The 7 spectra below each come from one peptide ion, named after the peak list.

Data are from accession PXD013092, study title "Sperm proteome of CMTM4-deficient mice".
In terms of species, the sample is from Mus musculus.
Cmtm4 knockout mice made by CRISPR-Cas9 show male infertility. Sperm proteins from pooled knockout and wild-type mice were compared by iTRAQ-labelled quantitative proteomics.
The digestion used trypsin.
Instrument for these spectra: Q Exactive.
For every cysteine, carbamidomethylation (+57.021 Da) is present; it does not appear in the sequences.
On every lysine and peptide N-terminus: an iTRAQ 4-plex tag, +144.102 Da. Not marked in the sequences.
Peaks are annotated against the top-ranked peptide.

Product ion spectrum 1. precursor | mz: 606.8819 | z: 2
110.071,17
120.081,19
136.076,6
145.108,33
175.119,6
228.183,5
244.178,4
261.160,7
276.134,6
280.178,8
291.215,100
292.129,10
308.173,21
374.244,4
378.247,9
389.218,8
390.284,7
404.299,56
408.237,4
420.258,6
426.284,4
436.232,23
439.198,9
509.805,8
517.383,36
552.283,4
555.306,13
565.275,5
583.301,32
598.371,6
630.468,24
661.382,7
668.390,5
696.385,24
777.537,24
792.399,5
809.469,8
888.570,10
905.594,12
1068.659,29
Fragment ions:
m/z 120.08: immonium F
m/z 136.08: immonium Y
m/z 145.11: tag ion
m/z 261.16: int(FL)
m/z 276.13: int(QF)
m/z 280.18: a1
m/z 291.22: y1
m/z 308.17: b1
m/z 374.24: int(FLL)
m/z 389.22: int(QFL)
m/z 404.30: y2
m/z 408.24: a2
m/z 436.23: b2
m/z 517.38: y3
m/z 555.31: a3
m/z 583.30: b3
m/z 598.37: prec-17^2+
m/z 630.47: y4
m/z 668.39: a4
m/z 696.39: b4
m/z 777.54: y5
m/z 809.47: b5
m/z 888.57: y6-17
m/z 905.59: y6
Top hit: YQFLLLK
Assignment confidence: very strong, 99%
Competing matches: none in contention

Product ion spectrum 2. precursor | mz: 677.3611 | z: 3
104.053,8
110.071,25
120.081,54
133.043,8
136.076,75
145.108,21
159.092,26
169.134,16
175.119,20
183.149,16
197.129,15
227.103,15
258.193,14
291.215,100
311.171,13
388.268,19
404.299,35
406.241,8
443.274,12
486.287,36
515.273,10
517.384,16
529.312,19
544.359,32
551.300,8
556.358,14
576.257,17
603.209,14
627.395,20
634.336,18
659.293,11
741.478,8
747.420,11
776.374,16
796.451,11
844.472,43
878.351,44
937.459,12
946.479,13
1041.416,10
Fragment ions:
m/z 104.05: immonium M
m/z 120.08: immonium F
m/z 145.11: tag ion
m/z 175.12: y1
m/z 258.19: b1
m/z 311.17: int(PVN)
m/z 486.29: b3
m/z 634.34: y5
m/z 747.42: y6
m/z 796.45: b6
m/z 844.47: y7
Top hit: IPMPVNFNEPLSMLQR
Assignment confidence: strong, 90%
Competing matches: none in contention

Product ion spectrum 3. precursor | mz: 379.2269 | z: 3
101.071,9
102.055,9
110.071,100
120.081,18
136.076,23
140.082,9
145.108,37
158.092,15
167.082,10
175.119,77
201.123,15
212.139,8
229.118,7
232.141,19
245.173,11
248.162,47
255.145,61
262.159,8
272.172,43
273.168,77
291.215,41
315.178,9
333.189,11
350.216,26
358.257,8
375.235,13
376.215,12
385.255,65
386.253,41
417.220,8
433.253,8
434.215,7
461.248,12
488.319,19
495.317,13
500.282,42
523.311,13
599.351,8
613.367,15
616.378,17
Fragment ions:
m/z 101.07: immonium Q
m/z 110.07: immonium H
m/z 145.11: tag ion
m/z 158.09: y1-17
m/z 175.12: y1
m/z 201.12: int(ID-28)
m/z 229.12: int(ID)
m/z 245.17: a1
m/z 255.15: y2-17
m/z 262.16: b3^2+
m/z 272.17: y2
m/z 273.17: b1
m/z 358.26: a2
m/z 376.22: b5^2+
m/z 385.26: y3
m/z 386.25: b2
m/z 495.32: a3
m/z 500.28: y4
m/z 523.31: b3
m/z 613.37: y5
Top hit: QIHIDIPR
Assignment confidence: very strong, 99%
Competing matches: none in contention

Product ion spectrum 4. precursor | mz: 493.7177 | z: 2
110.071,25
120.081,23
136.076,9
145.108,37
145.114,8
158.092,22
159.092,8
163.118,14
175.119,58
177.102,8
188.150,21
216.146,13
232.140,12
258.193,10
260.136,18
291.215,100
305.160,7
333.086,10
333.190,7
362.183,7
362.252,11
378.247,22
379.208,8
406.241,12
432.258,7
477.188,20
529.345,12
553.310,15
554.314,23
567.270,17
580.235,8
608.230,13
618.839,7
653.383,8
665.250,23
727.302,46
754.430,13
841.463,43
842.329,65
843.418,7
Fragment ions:
m/z 120.08: immonium F
m/z 145.11: tag ion
m/z 158.09: y1-17
m/z 175.12: y1
m/z 232.14: a1
m/z 260.14: b1
m/z 305.16: y2-17
m/z 362.18: y3-17
m/z 379.21: y3
m/z 477.19: b3
m/z 567.27: y5
m/z 580.24: a4
m/z 608.23: b4
m/z 665.25: b5
m/z 727.30: y6
Top hit: DCGMGFR
Assignment confidence: very strong, 99%
Competing matches: none in contention

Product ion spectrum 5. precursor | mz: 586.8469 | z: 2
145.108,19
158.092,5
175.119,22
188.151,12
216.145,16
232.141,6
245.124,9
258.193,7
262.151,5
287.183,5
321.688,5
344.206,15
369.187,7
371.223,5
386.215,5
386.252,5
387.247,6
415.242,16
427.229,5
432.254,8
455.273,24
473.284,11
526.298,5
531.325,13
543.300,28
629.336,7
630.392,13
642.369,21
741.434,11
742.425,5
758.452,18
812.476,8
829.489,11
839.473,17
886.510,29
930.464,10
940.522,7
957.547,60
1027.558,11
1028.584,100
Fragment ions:
m/z 145.11: tag ion
m/z 158.09: y1-17
m/z 175.12: y1
m/z 188.15: a1
m/z 216.15: b1
m/z 245.12: y2-17
m/z 262.15: y2
m/z 287.18: b2
m/z 344.21: b3
m/z 387.25: a4
m/z 415.24: b4
m/z 432.25: y4
m/z 531.33: y5
m/z 543.30: b5
m/z 630.39: y6
m/z 642.37: b6
m/z 741.43: b7
m/z 758.45: y7
m/z 812.48: b8
m/z 829.49: y8
m/z 886.51: y9
m/z 940.52: y10-17
m/z 957.55: y10
Top hit: AAGAQVVAVSR
Assignment confidence: very strong, 99%
Competing matches: none in contention

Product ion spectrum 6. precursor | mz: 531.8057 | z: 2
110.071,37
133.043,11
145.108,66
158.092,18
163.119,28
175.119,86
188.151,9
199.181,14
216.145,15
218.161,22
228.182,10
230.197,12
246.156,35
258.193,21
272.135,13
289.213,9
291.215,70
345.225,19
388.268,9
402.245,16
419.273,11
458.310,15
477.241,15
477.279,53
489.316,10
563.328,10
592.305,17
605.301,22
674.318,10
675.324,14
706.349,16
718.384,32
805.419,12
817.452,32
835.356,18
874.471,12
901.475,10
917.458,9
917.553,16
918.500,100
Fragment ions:
m/z 145.11: tag ion
m/z 158.09: y1-17
m/z 175.12: y1
m/z 218.16: a1
m/z 246.16: b1
m/z 272.14: y2-17
m/z 345.23: b2
m/z 458.31: b3
m/z 477.24: y4
m/z 605.30: y5
m/z 718.38: y6
m/z 817.45: y7
Top hit: TVLQSTNR
Assignment confidence: very strong, 99%
Competing matches: none in contention

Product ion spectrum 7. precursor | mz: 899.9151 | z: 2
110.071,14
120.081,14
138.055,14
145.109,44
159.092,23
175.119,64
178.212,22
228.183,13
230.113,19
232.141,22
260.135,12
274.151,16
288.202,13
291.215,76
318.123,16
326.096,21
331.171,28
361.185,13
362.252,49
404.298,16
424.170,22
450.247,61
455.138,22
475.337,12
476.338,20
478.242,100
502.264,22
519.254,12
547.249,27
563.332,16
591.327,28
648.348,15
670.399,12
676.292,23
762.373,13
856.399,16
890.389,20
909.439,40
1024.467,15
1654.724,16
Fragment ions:
m/z 120.08: immonium F
m/z 145.11: tag ion
m/z 159.09: immonium W
m/z 175.12: y1
m/z 232.14: b1
m/z 318.12: y2-17
m/z 361.19: b2
m/z 519.25: a4
m/z 547.25: b4
m/z 676.29: b5
m/z 762.37: y6
m/z 890.39: b7
m/z 909.44: y7
m/z 1024.47: y8
Top hit: SEGEEVDFAGWLCR
Assignment confidence: very strong, 99%
Competing matches: none in contention